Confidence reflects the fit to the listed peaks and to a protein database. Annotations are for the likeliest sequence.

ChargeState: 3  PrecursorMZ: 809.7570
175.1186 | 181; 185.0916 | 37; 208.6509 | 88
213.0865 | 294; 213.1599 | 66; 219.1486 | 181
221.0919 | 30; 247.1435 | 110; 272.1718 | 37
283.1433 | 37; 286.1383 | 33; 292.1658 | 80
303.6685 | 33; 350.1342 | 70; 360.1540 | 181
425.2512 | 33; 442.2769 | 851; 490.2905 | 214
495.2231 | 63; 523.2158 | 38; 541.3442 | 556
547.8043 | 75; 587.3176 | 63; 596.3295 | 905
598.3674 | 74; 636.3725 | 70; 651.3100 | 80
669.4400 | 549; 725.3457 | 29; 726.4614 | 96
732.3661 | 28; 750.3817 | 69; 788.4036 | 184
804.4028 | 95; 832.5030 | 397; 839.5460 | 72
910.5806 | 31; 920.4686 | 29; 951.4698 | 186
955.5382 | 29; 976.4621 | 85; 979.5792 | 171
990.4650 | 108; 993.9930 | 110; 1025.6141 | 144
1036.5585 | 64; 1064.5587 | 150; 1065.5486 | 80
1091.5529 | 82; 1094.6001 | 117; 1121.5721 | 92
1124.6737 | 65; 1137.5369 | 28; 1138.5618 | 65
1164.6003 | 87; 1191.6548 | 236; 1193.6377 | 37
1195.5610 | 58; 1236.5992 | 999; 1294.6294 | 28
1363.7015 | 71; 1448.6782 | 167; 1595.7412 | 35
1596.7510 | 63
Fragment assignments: y1 175.1186, y4 442.2769, y5 541.3442, y6 669.4400, y7 832.5030, y8 979.5792, y8²⁺ 490.2905, y9 1094.6001, y9²⁺ 547.8043, y10 1191.6548, y10²⁺ 596.3295, y12 1363.7015, y20²⁺ 1164.6003, b2 247.1435, b7 788.4036, b8 951.4698, b9 1064.5587, b10 1121.5721, b11 1236.5992, b13 1448.6782, b14 1595.7412, b19²⁺ 1091.5529, y4-NH3 425.2512, a2 219.1486, a9 1036.5585, internal DP-CO 185.0916, internal DP 213.0865, internal LGD 286.1383, internal YK 292.1658, internal PDF 360.1540, internal PDFY 523.2158, internal PDFYK 651.3100, internal PDFYKV 750.3817, b14 13C 1596.7510
Assignment: VFADRAQYLGDPDFYKVPVAR
Estimated confidence: 99%
Other candidates: none found
Modified residues: none
Chemical formula: C113H167N29O31
Precursor neutral mass: 2426.249 Da

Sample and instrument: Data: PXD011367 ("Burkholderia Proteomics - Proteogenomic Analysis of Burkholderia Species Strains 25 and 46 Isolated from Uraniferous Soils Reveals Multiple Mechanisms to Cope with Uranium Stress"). The sample material stems from Burkholderia sp. H5.7(2011). Conditions of this sample: strain: SRS-46; genome: SAMN08567954; material: cells; treatment: uranyl nitrate; dose: 1000 µM uranium; time: 1 day; medium: 4 M medium with 0.04% yeast extract. Enzyme used for proteolysis: trypsin. Acquired on Q Exactive.